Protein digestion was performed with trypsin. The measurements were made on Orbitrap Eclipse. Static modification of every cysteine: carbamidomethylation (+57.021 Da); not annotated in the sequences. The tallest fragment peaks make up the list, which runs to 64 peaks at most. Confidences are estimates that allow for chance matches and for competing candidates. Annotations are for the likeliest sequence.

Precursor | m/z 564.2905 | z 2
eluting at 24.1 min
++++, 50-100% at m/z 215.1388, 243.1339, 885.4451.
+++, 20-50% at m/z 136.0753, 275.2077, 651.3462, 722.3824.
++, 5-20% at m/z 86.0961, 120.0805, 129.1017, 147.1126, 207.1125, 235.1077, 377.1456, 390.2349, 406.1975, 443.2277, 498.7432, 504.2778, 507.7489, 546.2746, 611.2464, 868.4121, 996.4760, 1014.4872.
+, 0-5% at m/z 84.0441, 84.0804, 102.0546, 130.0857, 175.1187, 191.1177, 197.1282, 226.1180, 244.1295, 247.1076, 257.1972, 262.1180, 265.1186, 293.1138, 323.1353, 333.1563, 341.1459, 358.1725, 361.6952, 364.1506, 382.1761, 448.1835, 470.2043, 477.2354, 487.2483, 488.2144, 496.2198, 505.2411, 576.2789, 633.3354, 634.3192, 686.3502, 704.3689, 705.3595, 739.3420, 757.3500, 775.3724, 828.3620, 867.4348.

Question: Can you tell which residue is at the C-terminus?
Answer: It is lysine (K).

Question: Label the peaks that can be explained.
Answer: y(1) +K = 147.1126, y(2) +K = 275.2077, y(3) +D = 390.2349, y(4) +N = 504.2778, y(5) +F = 651.3462, y(6) +A = 722.3824, y(6)^2+ = 361.6952, y(7) +Y = 885.4451, y(7)^2+ = 443.2277, y(8) +E = 1014.4872, y(8)^2+ = 507.7489, b(2) +LE = 243.1339, b(3) +Y = 406.1975, b(4) +A = 477.2354, y(1)-18 = 129.1017, y(1)-17 = 130.0857, y(2)-18 = 257.1972, y(4)-17 = 487.2483, y(4)-17^2+ = 244.1295, y(5)-18 = 633.3354, y(5)-17 = 634.3192, y(6)-18 = 704.3689, y(6)-17 = 705.3595, y(7)-18 = 867.4348, y(7)-17 = 868.4121, y(8)-18 = 996.4760, y(8)-18^2+ = 498.7432, a(2) = 215.1388, internal-YA-28 = 207.1125, internal-YA = 235.1077, internal-FN = 262.1180, internal-EY-28 = 265.1186, internal-EY = 293.1138, internal-AFN = 333.1563, internal-NDK = 358.1725, internal-EYA = 364.1506, internal-FND = 377.1456, internal-YAF = 382.1761, internal-AFND = 448.1835, internal-YAFN = 496.2198, internal-FNDK = 505.2411, imm. E-18 = 84.0441, imm. K-17 = 84.0804, imm. L/I = 86.0961, imm. E = 102.0546, imm. F = 120.0805, imm. Y = 136.0753

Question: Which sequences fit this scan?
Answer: LEYAFNDKK 99%

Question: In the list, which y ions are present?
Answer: y1, y2, y3, y4, y5, y6, y7 and y8.

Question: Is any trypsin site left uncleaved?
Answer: n = 1; after K8.

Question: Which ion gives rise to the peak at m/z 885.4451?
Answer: Assignment for m/z 885.4451: y(7), i.e. the last 7 residues (YAFNDKK), charge 1+.

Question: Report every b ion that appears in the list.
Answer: b2, b3 and b4.